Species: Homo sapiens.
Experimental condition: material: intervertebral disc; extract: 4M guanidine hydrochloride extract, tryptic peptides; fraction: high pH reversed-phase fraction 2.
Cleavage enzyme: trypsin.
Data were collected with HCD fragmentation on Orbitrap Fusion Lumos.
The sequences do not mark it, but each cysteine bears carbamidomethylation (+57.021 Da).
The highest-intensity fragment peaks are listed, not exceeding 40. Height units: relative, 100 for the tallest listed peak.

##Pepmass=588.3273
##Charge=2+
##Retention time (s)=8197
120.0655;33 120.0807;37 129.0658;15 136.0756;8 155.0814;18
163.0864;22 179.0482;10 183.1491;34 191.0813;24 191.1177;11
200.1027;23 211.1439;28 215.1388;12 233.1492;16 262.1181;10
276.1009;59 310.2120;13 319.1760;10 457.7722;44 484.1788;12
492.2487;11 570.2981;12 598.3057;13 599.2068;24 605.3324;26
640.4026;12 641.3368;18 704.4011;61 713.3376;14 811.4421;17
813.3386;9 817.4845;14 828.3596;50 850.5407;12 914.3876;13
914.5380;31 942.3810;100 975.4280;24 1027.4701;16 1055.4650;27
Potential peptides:
1. [+43.0058]-FAPIVLTM[+15.9949]PK (0.80)
2. [+43.0058]-FAPIVLTMP[+15.9949]K (0.05)
The doubt is over which residue is modified.
From protein: Cartilage intermediate layer protein 1 (CILP, O75339)
Residues: 282-291
Matched peaks, assuming the first: 120.0807 F immonium | 163.0864 a1+ | 191.0813 b1+ | 262.1181 b2+ | 310.2120 internal-PIV | 457.7722 y8++ | 492.2487 y4+ | 605.3324 y5+ | 640.4026 y6-CH4SO+ | 704.4011 y6+ | 817.4845 y7+ | 850.5407 y8-CH4SO+ | 914.5380 y8+